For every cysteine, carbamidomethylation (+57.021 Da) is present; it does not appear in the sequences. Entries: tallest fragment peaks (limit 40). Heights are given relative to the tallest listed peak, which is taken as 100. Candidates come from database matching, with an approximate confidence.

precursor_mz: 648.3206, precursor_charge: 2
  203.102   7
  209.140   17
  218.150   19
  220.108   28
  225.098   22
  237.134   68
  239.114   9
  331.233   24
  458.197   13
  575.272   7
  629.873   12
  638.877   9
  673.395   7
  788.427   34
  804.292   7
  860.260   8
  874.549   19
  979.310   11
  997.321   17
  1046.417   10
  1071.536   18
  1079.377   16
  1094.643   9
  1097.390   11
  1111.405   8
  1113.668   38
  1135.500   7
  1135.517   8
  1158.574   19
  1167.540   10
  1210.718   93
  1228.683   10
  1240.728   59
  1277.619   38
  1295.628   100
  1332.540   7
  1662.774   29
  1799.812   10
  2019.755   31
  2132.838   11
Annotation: y9 (1071.536), y10 (1158.574), b2 (225.098), b10^2 (575.272), precursor (1295.628)
Candidate peptides: {"HSTIFENLANK and a sodium ion in place of a proton (+21.982 Da), position not fixed by the fragments": "40%", "anything else": "60%"}
Observed mass: 1294.627 Da

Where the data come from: Sample: Homo sapiens. The peptides result from digestion with trypsin. The instrument was Q Exactive. Where isotope peaks gave a fragment's charge, it was converted to its singly charged m/z.